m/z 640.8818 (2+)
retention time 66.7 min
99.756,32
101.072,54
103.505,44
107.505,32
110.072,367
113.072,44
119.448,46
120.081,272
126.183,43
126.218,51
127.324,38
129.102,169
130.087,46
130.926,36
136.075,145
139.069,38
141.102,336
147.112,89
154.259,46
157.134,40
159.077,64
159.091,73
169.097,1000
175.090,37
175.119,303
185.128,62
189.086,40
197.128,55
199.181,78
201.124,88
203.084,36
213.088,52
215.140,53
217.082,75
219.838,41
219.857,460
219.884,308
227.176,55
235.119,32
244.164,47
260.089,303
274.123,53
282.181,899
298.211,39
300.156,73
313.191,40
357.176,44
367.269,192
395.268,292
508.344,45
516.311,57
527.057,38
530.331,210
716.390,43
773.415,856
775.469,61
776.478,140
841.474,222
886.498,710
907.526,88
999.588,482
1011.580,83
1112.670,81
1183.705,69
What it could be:
1. PAIIIGADLLER | 0.99
Modifications: none; Elemental formula: C58H101N15O17; Calculated mass: 1279.7500 Da; Residues the ladder does not order: A7-D8, L9-E11
Assigned peaks: {"175.119": "y1", "530.331": "y4", "716.390": "y6", "773.415": "y7", "886.498": "y8", "999.588": "y9", "1112.670": "y10", "1183.705": "y11", "169.097": "b2", "282.181": "b3", "395.268": "b4", "508.344": "b5", "141.102": "a2", "367.269": "a4", "157.134": "internal-AI-CO", "185.128": "internal-AI", "199.181": "internal-II-CO", "227.176": "internal-II", "298.211": "internal-AII", "300.156": "internal-ADL", "357.176": "internal-IGAD"}

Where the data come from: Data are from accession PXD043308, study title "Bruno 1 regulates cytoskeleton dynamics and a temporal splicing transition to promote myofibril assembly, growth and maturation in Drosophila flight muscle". Sampled organism(s): Drosophila melanogaster. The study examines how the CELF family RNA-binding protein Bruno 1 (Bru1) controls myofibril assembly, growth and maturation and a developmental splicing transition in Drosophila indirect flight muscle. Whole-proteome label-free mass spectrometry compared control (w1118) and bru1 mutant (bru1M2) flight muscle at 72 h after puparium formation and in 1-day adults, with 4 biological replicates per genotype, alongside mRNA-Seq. Conditions of this sample: material: flight muscle. Digested with trypsin. Note that the data were acquired on Q Exactive HF with HCD fragmentation.